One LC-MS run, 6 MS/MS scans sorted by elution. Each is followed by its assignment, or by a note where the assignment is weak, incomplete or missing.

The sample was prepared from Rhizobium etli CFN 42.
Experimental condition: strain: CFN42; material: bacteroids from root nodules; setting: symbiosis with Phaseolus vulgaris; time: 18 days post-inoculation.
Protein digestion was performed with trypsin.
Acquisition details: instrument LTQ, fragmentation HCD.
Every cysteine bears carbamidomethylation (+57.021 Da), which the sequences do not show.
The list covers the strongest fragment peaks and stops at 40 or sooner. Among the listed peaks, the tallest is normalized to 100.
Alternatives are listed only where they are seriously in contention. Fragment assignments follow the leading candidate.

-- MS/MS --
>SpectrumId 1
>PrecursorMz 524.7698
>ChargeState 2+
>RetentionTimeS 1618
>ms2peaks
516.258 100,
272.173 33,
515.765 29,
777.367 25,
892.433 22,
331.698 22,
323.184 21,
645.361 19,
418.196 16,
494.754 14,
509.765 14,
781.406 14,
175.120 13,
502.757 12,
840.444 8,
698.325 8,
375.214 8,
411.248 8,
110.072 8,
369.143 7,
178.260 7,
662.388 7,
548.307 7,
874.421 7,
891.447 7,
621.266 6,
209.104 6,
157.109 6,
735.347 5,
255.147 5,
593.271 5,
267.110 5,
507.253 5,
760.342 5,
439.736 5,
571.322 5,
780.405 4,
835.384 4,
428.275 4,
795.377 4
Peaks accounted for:
175.120 → y1+ +R
272.173 → y2+ +P
428.275 → y3+ +R
662.388 → y5+ +PH
331.698 → y5++
375.214 → y6++ +S
621.266 → b6+
777.367 → b7+ +R
874.421 → b8+ +P
157.109 → y1-H2O+
255.147 → y2-NH3+
411.248 → y3-NH3+
548.307 → y4-NH3+
645.361 → y5-NH3+
323.184 → y5-NH3++
369.143 → b4-H2O+
760.342 → b7-NH3+
593.271 → a6+
515.765 → precursor-H2O++
516.258 → precursor-NH3++
110.072 → imm(H)
Top hit: (-17.03)-QSTSPHRPR, 99%
Molecular formula: C43H69N17O14; Mass error: +3.9 ppm; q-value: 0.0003; Residues the ladder does not order: Q1-T3, P5-H6

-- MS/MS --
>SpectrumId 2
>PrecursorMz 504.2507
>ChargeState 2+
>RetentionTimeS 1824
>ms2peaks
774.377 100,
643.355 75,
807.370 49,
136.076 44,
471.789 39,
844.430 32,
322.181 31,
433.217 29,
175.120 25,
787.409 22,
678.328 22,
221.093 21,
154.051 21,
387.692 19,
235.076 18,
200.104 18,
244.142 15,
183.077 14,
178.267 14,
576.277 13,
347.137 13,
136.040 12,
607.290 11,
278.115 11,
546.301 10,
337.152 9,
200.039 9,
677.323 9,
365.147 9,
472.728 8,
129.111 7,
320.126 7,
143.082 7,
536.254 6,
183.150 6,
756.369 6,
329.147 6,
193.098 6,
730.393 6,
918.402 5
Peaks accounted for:
175.120 → y1+ +R
433.217 → y4+ +GNS
546.301 → y5+ +I
643.355 → y6+ +P
322.181 → y6++
730.393 → y7+ +S
787.409 → y8+ +G
844.430 → y9+ +G
221.093 → b2+ +YG
278.115 → b3+ +G
365.147 → b4+ +S
244.142 → y2-H2O+
347.137 → b4-H2O+
193.098 → a2+
337.152 → a4+
136.076 → imm(Y)
Top hit: YGGSPIGNSR, 99%
Molecular formula: C42H66N14O15; Mass error: +3.6 ppm; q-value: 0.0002; Residues the ladder does not order: G7-S9
Looks chimeric with: AQEAAETMR (2+, m/z 503.74): b2+ 200.104, b3+ 329.147, y4+ 536.254, y5+ 607.290, y6+ 678.328, y7+ 807.370

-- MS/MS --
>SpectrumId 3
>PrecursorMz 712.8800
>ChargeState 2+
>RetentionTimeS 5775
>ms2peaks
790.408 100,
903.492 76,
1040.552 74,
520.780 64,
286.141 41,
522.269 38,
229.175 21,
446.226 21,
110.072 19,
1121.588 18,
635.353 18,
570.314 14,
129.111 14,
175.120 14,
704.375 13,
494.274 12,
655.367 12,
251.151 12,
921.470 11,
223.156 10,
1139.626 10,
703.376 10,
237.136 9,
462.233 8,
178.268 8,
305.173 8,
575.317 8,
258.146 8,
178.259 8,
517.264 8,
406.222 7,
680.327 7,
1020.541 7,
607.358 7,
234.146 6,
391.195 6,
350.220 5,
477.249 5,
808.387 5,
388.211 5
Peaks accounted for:
175.120 → y1+ +R
391.195 → y3+ +SE
462.233 → y4+ +A
575.317 → y5+ +L
703.376 → y6+ +Q
790.408 → y7+ +S
903.492 → y8+ +I
1040.552 → y9+ +H
520.780 → y9++
1139.626 → y10+ +V
570.314 → y10++
655.367 → y12++ +GL
286.141 → b3+ +DGL
522.269 → b5+ +VH
635.353 → b6+ +I
258.146 → a3+
494.274 → a5+
607.358 → a6+
223.156 → HI-CO internal
237.136 → VH internal
251.151 → HI internal
350.220 → LVH internal
110.072 → imm(H)
Top hit: DGLVHISQLASER, 99%
Molecular formula: C60H101N19O21; Mass error: +2.5 ppm; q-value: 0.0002; Residues the ladder does not order: G2-L3, S11-E12

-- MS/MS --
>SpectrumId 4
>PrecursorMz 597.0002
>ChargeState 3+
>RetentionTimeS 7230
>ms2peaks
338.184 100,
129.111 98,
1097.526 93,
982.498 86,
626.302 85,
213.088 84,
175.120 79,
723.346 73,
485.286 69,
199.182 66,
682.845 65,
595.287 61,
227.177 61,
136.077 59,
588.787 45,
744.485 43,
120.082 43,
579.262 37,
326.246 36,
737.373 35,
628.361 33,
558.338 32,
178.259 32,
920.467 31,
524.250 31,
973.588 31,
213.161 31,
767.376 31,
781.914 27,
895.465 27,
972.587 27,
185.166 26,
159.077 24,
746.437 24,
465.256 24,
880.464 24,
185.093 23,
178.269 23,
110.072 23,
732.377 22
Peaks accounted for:
175.120 → y1+ +R
485.286 → y5+
737.373 → y7+ +HD
1097.526 → y10+ +CSI
626.302 → y12++ +GP
682.845 → y13++ +I
732.377 → y14++ +V
781.914 → y15++ +V
227.177 → b2+ +LI
326.246 → b3+ +V
920.467 → y9-NH3+
588.787 → y11-H2O++
199.182 → a2+
338.184 → SIH internal
110.072 → imm(H)
Top hit: LIVVIGPCSIHDPAAAR, 99%
Molecular formula: C79H133N23O22S; Mass error: +4.0 ppm; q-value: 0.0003; Residues the ladder does not order: G6-P7, C8-I10, H11-D12, P13-A16

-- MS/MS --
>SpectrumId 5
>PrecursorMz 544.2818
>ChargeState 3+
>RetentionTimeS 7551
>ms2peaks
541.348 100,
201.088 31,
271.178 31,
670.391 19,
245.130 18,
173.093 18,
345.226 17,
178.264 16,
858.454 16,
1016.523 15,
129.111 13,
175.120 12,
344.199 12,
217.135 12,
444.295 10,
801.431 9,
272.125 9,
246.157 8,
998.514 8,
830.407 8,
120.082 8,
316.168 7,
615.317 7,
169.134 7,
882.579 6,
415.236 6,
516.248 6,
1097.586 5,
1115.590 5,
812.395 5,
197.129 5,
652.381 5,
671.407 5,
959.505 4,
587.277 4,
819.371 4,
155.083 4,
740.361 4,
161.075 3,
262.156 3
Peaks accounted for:
175.120 → y1+ +R
246.157 → y2+ +A
345.226 → y3+ +V
444.295 → y4+ +V
541.348 → y5+ +P
271.178 → y5++
670.391 → y6+ +E
801.431 → y7+ +M
858.454 → y8+ +G
959.505 → y9+ +T
1016.523 → y10+ +G
1115.590 → y11+ +V
201.088 → b2+ +AE
272.125 → b3+ +A
516.248 → b5+ +PF
615.317 → b6+ +V
830.407 → b9+ +GTG
652.381 → y6-H2O+
998.514 → y10-H2O+
1097.586 → y11-H2O+
812.395 → b9-H2O+
173.093 → a2+
169.134 → PV-CO internal
197.129 → PV internal
217.135 → PF-CO internal
245.130 → PF internal
316.168 → APF internal
344.199 → PFV internal
415.236 → APFV internal
120.082 → imm(F)
Top hit: AEAPFVGTGMEPVVAR, 99%
Molecular formula: C72H115N19O22S; Mass error: +3.1 ppm; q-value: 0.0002; Residues the ladder does not order: A1-E2, P4-F5

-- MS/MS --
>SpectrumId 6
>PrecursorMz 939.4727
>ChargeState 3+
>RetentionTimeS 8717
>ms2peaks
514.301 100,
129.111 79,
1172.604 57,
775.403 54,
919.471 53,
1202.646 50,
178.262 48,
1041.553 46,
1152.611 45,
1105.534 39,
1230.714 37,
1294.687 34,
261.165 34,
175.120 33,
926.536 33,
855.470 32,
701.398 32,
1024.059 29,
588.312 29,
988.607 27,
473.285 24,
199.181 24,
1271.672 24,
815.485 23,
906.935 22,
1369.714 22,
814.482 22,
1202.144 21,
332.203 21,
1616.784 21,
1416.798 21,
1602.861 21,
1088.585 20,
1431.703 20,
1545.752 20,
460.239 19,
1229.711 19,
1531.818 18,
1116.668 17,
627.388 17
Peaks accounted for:
175.120 → y1+ +R
919.471 → y8+
460.239 → y8++
1105.534 → y10+ +GE
701.398 → y6-CH4SO+
855.470 → y8-CH4SO+
1369.714 → y13-CH4SO+
Top hit: GTPVNM(+15.99)GEAVGVIAAQSIGEPGTQLTM(+15.99)R, 60%